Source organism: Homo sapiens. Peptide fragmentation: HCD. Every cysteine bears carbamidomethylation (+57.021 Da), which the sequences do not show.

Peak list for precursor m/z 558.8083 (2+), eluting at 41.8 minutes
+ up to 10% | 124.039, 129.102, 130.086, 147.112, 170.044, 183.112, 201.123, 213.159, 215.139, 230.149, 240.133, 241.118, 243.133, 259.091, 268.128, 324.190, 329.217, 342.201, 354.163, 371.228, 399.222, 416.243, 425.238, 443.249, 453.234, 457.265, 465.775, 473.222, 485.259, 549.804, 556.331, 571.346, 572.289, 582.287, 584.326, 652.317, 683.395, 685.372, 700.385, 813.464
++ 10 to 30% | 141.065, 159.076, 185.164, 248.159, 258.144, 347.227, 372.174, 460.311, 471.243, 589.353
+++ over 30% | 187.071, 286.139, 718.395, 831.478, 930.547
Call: GEVLEEIVTK
Match probability: 99%
Chemical formula: C49H85N11O18
Theoretical neutral mass: 1115.6074 Da
Precursor mass error: -4.8 ppm
Protein's organism: Homo sapiens
Measured neutral mass: 1115.602 Da
Residues whose order the peaks leave open: G1-E2
Assignments: 129.102 -> y_1-H2O; 130.086 -> y_1-NH3; 147.112 -> y_1; 159.076 -> a_2; 183.112 -> int VT-H2O; 185.164 -> int VL-CO; 187.071 -> b_2; 201.123 -> int VT; 213.159 -> int VL; 215.139 -> int LE-CO; 230.149 -> y_2-H2O; 243.133 -> int LE; 248.159 -> y_2; 258.144 -> a_3; 259.091 -> int EE; 268.128 -> b_3-H2O; 286.139 -> b_3; 324.190 -> int EVL-H2O; 329.217 -> y_3-H2O; 342.201 -> int EVL; 347.227 -> y_3; 354.163 -> int LEE-H2O; 371.228 -> a_4; 372.174 -> int LEE; 399.222 -> b_4; 416.243 -> y_7^2; 443.249 -> int EIVT; 457.265 -> y_8-NH3^2; 460.311 -> y_4; 465.775 -> y_8^2; 471.243 -> int EVLE; 485.259 -> int LEEI; 549.804 -> precursor-H2O^2; 571.346 -> y_5-H2O; 589.353 -> y_5; 700.385 -> y_6-H2O; 718.395 -> y_6; 813.464 -> y_7-H2O; 831.478 -> y_7; 930.547 -> y_8